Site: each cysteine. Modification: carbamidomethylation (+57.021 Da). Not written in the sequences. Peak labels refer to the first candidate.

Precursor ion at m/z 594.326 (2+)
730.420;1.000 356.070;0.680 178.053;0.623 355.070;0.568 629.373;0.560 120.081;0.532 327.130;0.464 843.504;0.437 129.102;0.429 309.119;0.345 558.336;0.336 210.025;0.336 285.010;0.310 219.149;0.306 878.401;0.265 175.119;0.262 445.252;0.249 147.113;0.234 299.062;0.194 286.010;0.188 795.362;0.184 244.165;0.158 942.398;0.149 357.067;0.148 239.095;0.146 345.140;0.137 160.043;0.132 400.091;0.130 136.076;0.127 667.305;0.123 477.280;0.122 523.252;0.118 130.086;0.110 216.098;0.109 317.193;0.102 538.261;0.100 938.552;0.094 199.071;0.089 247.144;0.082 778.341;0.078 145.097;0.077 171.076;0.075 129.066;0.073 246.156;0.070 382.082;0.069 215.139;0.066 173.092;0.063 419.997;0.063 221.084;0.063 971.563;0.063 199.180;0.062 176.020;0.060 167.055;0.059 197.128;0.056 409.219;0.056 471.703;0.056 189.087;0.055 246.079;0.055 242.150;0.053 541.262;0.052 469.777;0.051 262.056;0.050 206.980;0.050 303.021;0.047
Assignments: 730.420 [y7] | 629.373 [y6] | 327.130 [b3-H2O] | 843.504 [y8] | 558.336 [y5] | 175.119 [y1] | 445.252 [y4] | 345.140 [b3] | 477.280 [y9-H2O++] | 317.193 [y3] | 199.071 [b2-H2O] | 246.156 [y2] | 971.563 [y9] | 189.087 [a2] | 541.262 [b5-H2O]
Top hit: ESQLTALQAAR
Certainty: very high, 99%
Monoisotopic mass: 1186.6306 Da
Source protein: Citron Rho-interacting kinase (CIT, O14578)
Position in protein: 887-897
Likely interfering peptide: FVM(+15.99)QEEFSR/2 at m/z 594.77, with 247.144 [b2] | 409.219 [y3] | 538.261 [y4] | 667.305 [y5] | 795.362 [y6] | 942.398 [y7]

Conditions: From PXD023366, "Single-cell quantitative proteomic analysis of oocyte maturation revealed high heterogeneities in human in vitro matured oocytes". Sample: Homo sapiens. Recorded for this sample: material: oocyte (single cell); time: metaphase II; treatment: in vivo maturation. Enzyme used for proteolysis: trypsin. Instrument and fragmentation method: Q Exactive HF, HCD.